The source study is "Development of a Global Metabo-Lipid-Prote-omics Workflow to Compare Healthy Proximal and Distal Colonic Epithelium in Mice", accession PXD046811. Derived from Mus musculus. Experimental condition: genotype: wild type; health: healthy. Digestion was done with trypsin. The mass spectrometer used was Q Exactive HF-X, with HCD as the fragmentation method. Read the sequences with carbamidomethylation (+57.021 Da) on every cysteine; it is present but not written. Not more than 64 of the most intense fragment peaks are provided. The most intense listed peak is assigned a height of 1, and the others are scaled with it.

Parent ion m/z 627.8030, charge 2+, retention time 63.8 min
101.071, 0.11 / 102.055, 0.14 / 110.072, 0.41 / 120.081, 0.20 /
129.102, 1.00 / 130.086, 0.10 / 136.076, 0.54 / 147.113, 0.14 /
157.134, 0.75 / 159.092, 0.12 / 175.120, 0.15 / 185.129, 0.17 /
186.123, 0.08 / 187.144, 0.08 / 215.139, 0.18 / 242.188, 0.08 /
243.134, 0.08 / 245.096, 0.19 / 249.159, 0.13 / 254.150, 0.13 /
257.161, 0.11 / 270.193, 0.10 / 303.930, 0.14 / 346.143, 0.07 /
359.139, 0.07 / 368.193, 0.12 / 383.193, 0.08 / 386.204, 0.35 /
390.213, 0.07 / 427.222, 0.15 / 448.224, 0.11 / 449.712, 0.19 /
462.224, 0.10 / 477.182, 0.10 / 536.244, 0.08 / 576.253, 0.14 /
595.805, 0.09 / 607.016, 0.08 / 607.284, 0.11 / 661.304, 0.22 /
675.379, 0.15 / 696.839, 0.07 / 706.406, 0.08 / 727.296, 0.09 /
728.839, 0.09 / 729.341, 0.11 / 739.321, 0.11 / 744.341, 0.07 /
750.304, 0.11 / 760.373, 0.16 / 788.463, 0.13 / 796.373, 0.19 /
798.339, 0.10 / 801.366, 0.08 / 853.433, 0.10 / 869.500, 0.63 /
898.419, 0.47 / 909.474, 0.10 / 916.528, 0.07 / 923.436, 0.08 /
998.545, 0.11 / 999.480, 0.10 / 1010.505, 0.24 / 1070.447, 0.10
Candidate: PM[Oxidation]TLGYWNTR [near certain, 99%]
Modified residues: oxidation on M2
Calculated monoisotopic mass: 1253.5863 Da
Precursor error: +4.1 ppm
Share of listed intensity explained: 18%
Protein match: Glutathione S-transferase Mu 3 (Gstm3, P19639)
Organism: Mus musculus
Neutral mass: 1253.591 Da
Fragment matches: 175.120 (y1 +R) | 390.213 (y3 +NT) | 796.373 (y6 +GYW) | 909.474 (y7 +L) | 1010.505 (y8 +T) | 245.096 (b2 +PM[Oxidation]) | 346.143 (b3 +T) | 661.304 (b6-H2O) | 595.805 (prec-CH4SO 2+) | 136.076 (Imm-Y) | 159.092 (Imm-W)
Probably co-isolated: ALSDHHVYLEGTLLKPNM[Oxidation]VTPGHACTQK/5 at m/z 627.52, with 147.113 (y1) | 185.129 (b2) | 760.373 (b7) | 801.366 (y7) | 898.419 (y8) | 923.436 (b8)